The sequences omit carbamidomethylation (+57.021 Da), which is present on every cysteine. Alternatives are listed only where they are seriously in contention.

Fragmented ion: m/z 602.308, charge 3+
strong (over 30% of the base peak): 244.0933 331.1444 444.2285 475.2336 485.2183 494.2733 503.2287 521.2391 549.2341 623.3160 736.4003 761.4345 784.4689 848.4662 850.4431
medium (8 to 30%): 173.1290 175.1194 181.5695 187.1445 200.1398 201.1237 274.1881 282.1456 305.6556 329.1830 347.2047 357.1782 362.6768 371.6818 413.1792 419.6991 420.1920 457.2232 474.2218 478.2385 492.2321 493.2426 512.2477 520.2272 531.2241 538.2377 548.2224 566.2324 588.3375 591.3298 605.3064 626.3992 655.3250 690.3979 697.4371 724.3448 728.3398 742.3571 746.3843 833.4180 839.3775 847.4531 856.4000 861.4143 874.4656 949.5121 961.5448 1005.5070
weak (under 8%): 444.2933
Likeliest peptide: CK(ac)LPNSNVNIEFATR
Confidence: 0.95
Other contenders: (ac)-CKLPNSNVNIEFATR (prob. 0.05)
Modifications: acetylation on K2
Elemental formula: C77H125N23O25S
Matched intensity: 42%
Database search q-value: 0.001
Precursor neutral mass: 1803.902 Da
Peaks accounted for, taking the likeliest candidate: y1 (175.1194); b2 (331.1444); y3 (347.2047); internal NIE (357.1782); b6-H2O²⁺ (362.6768); b6²⁺ (371.6818); internal PNSN (413.1792); b7-H2O²⁺ (419.6991); b7-NH3²⁺ (420.1920); b3 (444.2285); b8²⁺ (478.2385); y4 (494.2733); internal PNSNV (512.2477); y5-H2O (605.3064); y5 (623.3160); b5 (655.3250); b6-H2O (724.3448); y6 (736.4003); b6 (742.3571); y7-NH3 (833.4180); b7-NH3 (839.3775); y7 (850.4431); b7 (856.4000); y8 (949.5121)

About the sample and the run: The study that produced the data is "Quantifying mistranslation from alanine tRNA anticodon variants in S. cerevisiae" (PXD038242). Biological source: Saccharomyces cerevisiae. Cleaved with trypsin. Instrument: Orbitrap Eclipse; fragmentation: HCD.